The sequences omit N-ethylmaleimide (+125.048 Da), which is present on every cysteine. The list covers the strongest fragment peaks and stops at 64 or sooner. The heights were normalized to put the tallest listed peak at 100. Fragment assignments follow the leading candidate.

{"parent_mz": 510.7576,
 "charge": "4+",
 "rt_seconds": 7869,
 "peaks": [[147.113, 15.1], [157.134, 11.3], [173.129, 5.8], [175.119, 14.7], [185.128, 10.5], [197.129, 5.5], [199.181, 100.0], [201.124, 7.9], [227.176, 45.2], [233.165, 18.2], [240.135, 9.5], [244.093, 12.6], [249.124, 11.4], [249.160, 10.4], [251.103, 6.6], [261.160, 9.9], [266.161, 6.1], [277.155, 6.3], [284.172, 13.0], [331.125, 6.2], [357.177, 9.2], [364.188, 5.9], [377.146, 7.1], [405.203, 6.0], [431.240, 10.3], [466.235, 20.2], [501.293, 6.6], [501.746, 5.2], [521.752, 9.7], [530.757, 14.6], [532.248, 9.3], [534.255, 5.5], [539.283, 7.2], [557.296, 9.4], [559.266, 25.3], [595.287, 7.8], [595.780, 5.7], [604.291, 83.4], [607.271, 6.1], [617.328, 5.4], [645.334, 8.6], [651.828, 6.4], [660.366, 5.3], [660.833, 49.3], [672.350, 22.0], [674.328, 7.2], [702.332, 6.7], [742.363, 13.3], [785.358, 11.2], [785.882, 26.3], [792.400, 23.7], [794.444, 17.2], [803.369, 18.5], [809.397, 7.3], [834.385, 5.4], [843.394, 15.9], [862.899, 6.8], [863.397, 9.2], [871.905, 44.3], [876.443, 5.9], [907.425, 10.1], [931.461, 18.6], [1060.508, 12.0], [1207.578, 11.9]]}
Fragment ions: y1 at 147.113; y2 at 284.172; y3 at 431.240; y5 at 674.328; y6 at 803.369; y7 at 931.461; y7 2+ at 466.235; y8 at 1060.508; y8 2+ at 530.757; y9 at 1207.578; y9 2+ at 604.291; y10 2+ at 660.833; y11 2+ at 742.363; y12 2+ at 785.882; y13 2+ at 843.394; y14 2+ at 871.905; y15 2+ at 907.425; b2 at 227.176; b6 at 557.296; y2-H2O at 266.161; y6-H2O at 785.358; y8-H2O 2+ at 521.752; y9-H2O 2+ at 595.287; y9-NH3 2+ at 595.780; y10-H2O 2+ at 651.828; y13-H2O 2+ at 834.385; y14-H2O 2+ at 862.899; y14-NH3 2+ at 863.397; b6-H2O at 539.283; a2 at 199.181; LA-CO internal at 157.134; LA internal at 185.128; LF-CO internal at 233.165; EN internal at 244.093; YL-CO internal at 249.160; SY internal at 251.103; LF internal at 261.160; YL internal at 277.155; AGDS internal at 331.125; LAGD internal at 357.177; SYL internal at 364.188; FEKE internal at 534.255
Top hit: LLAGDSYLFEKENEFHK (0.99)
Modified residues: none | Calculated monoisotopic mass: 2039.0000 Da | Error: +0.6 ppm | Backbone bonds with an ion: 14 of 16 | Protein match: Insulin-degrading enzyme (Ide, P22817) | Location: 745-761 | Organism: Drosophila melanogaster | Residues the ladder does not order: N13-E14

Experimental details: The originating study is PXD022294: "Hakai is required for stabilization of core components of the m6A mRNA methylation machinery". The biological material was derived from Drosophila melanogaster. The sample: strain: S2R+; material: cells; genotype: control knockdown (lacZ dsRNA). Proteolysis was carried out with trypsin. Mass spectrometer Q Exactive Plus, fragmentation HCD.